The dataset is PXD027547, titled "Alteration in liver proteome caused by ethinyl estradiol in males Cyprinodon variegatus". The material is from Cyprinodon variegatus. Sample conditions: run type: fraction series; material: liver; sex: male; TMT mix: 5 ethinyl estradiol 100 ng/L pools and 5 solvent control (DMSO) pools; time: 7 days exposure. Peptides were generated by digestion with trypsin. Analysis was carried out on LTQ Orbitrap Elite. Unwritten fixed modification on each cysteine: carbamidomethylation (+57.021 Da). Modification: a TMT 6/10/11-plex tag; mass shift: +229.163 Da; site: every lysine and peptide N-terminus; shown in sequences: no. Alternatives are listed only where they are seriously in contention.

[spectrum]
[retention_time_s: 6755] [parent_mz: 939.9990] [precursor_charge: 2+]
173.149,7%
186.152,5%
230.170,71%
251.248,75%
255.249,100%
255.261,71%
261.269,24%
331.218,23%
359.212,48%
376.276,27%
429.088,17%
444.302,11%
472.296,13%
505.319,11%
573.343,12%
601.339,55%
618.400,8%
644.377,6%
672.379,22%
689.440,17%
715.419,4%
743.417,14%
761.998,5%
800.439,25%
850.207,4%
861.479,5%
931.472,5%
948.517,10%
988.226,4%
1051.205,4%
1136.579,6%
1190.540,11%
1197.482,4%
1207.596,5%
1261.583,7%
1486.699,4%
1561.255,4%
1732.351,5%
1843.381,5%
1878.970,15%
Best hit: ELEAAGMSGDALEK
Probability correct: 99%
Molecular formula: C74[13C]8H137N17[15N]2O28S; Error: +1.3 ppm; Backbone bonds with an ion: 12 of 13; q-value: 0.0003; Protein match: Glucose-6-phosphate isomerase (A0A3Q2G2P3); Residues the ladder does not order: G9-D10
Fragment matches:
- 376.276: y1
- 505.319: y2
- 618.400: y3
- 689.440: y4
- 861.479: y6
- 948.517: y7
- 1136.579: y9
- 1207.596: y10
- 359.212: b1
- 472.296: b2
- 601.339: b3
- 672.379: b4
- 743.417: b5
- 800.439: b6
- 931.472: b7
- 1190.540: b10
- 1261.583: b11
- 331.218: a1
- 444.302: a2
- 573.343: a3
- 644.377: a4
- 715.419: a5
- 230.170: cleaved tag